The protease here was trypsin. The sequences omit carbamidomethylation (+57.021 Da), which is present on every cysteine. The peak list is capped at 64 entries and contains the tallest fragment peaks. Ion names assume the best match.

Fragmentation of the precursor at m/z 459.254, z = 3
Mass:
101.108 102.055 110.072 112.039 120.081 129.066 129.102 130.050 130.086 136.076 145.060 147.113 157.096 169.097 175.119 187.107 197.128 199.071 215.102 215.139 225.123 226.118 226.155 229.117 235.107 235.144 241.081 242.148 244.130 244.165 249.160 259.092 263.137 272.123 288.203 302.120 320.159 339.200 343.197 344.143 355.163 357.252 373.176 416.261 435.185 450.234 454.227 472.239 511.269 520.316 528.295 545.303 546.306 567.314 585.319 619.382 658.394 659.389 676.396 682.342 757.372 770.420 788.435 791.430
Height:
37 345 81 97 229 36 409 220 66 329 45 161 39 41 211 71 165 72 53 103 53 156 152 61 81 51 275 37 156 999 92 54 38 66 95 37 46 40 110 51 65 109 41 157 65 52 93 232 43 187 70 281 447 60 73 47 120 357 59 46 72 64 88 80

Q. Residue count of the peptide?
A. The peptide has 12 residues.

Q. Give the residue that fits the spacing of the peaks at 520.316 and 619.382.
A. Taking the difference yields 99.066, in agreement with valine (V), residue mass 99.068.

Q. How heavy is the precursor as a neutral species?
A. By the relation M = (m/z − 1.00728) × 3, M is 1374.740 Da.

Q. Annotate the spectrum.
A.
147.113	y1 +K
244.165	y2 +P
357.252	y3 +I
520.316	y4 +Y
619.382	y5 +V
676.396	y6 +G
791.430	y7 +N(deam)
244.130	b2 +KD
343.197	b3 +V
472.239	b4 +E
585.319	b5 +L
757.372	b7 +N(deam)G
129.102	y1-H2O
130.086	y1-NH3
226.155	y2-H2O
226.118	b2-H2O
454.227	b4-H2O
567.314	b5-H2O
682.342	b6-H2O
101.108	a1
157.096	GV internal
187.107	DV-CO internal
215.102	DV internal
229.117	VE internal
235.144	VY-CO internal
263.137	VY internal
272.123	N(deam)GV internal
320.159	GVY internal
344.143	DVE internal
435.185	N(deam)GVY internal
102.055	immonium E
136.076	immonium Y

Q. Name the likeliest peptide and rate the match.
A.
  KDVELN(deam)GVYIPK - near certain

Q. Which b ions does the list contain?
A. b2, b3, b4, b5 and b7.

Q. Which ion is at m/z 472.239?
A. The ion b4 accounts for m/z 472.239: the first 4 residues (KDVE), charge 1+.